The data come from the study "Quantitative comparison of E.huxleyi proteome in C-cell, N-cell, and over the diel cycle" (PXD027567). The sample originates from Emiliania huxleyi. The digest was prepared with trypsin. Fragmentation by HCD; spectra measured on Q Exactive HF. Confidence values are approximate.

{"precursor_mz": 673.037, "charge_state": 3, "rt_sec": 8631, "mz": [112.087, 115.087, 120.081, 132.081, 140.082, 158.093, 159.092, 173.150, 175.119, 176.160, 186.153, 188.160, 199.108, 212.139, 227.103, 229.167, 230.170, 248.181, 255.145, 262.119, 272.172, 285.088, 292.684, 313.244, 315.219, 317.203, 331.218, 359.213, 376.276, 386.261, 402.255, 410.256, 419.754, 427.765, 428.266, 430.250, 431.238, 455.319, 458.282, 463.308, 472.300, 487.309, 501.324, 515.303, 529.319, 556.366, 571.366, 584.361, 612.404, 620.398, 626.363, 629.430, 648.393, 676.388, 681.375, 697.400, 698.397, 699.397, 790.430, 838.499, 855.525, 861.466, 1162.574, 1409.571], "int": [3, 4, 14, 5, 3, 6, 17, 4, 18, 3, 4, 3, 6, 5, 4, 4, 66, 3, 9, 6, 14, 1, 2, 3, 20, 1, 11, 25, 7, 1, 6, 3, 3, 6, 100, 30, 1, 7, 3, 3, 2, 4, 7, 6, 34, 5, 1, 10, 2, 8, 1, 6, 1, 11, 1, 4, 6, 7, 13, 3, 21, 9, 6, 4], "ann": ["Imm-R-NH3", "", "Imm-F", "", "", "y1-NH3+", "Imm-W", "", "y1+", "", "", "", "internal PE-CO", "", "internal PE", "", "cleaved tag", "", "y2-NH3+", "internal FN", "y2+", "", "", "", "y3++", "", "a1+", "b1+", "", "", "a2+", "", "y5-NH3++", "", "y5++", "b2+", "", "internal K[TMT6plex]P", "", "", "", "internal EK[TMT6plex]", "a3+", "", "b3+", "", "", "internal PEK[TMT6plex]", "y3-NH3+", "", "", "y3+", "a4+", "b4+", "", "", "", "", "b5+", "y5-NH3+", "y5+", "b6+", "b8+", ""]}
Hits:
1) [TMT6plex]-EAVFNAWDPEK[TMT6plex]PR, secure
Elemental formula: C87[13C]8H143N21[15N]2O25; Share of listed intensity explained: 81%; Cleavages seen: 10 of 12; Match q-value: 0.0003